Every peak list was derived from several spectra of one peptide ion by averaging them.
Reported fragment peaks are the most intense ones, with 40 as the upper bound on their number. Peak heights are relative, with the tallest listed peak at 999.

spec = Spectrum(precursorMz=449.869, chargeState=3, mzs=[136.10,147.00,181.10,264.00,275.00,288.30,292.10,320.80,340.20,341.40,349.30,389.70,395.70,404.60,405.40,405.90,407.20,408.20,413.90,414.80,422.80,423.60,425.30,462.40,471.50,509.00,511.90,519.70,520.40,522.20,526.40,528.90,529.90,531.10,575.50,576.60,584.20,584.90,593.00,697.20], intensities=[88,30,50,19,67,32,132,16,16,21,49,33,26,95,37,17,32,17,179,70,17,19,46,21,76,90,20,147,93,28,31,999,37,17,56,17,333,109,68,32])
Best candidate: YQDDEGNTHLR - almost certain, 99%
Mods: none
Molecular formula: C55H82N18O22
Calculated monoisotopic mass: 1346.5851 Da
Backbone bonds with an ion: 8 of 10
Taxon: Schizosaccharomyces pombe
Ion assignments:
y(2)	288.30
y(3)	425.30
y(4)	526.40
y(6)^2	349.30
y(7)^2	413.90
y(8)^2	471.50
y(9)^2	528.90
y(10)^2	593.00
b(2)	292.10
b(3)	407.20
b(4)	522.20
y(9)-H2O^2	519.70
y(10)-H2O^2 or y(10)-NH3^2	584.20
Imm-Y	136.10

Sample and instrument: Derived from Schizosaccharomyces pombe. The data were collected using CID fragmentation. Fragment tolerance: 0.5 m/z.